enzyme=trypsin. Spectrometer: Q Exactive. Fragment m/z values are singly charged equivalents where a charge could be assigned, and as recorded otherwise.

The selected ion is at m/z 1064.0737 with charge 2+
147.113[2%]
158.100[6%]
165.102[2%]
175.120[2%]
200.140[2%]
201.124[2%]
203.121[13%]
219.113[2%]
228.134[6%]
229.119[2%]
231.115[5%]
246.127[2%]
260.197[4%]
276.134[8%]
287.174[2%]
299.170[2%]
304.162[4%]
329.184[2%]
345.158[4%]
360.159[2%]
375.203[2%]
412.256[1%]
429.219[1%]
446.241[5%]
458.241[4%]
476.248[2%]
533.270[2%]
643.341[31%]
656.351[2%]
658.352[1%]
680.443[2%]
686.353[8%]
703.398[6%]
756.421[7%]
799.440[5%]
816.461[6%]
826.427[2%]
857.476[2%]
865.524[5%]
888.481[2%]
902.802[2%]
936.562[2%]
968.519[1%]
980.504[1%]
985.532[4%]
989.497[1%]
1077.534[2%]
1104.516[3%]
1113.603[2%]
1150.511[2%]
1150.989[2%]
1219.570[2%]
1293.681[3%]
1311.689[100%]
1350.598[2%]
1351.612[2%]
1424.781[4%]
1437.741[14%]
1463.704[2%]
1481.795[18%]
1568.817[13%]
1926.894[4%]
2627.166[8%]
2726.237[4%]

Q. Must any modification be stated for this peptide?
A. No modifications to list.

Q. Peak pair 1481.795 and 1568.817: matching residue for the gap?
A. With a residue mass of 87.032, serine (S) matches the gap of 87.022.

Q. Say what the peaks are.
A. y1 +R (175.120), y2 +E (304.162), y5 +PLE (643.341), y6 +L (756.421), y7 +T (857.476), y8 +Q (985.532), y9 +Q (1113.603), y11 +PT (1311.689), y11++ (656.351), y12 +L (1424.781), y13 +G (1481.795), y14 +S (1568.817), b2 +FA (219.113), b4 +IN (446.241), b8 (816.461), y11-H2O (1293.681), b4-NH3 (429.219), b7-NH3 (686.353), b8-NH3 (799.440), int. IN-CO (200.140), int. LS (201.124), int. IN (228.134), int. AIN (299.170), int. AINL (412.256)

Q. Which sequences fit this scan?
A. FAINLSGLPTQQTLPLEER
Confidence: firm